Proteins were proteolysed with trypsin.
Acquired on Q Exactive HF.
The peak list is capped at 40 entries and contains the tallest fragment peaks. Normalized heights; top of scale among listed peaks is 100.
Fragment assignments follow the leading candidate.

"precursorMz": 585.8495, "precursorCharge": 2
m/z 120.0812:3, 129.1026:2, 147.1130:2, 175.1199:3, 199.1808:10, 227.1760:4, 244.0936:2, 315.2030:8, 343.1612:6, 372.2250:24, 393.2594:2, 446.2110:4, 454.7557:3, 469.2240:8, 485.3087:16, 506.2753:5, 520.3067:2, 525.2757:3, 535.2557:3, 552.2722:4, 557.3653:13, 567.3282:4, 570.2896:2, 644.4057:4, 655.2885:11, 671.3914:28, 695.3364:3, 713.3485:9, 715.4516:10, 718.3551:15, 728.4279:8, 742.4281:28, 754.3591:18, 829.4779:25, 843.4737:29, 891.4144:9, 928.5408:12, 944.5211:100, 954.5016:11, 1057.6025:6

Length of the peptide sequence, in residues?
Its length is 11 residues.

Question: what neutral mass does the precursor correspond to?
1169.684 Da, calculated as (m/z − 1.00728) × 2.

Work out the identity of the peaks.
y9 (944.5211); y8 (843.4737); y6 (671.3914); y7 (742.4281); y4 (372.2250); y5 (485.3087); a2 (199.1808); y3 (315.2030); y10 (1057.6025); b2 (227.1760); y10-H2O(2+) (520.3067); y1-H2O (129.1026); y1 (147.1130)

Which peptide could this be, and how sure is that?
LLTTAWLGPAK - almost certain
Probably co-isolated: VDQIQEIVTGNPTVIK (3+, m/z 585.33): b3 (343.1612); y5 (557.3653); b6 (713.3485); y7 (728.4279); y8 (829.4779)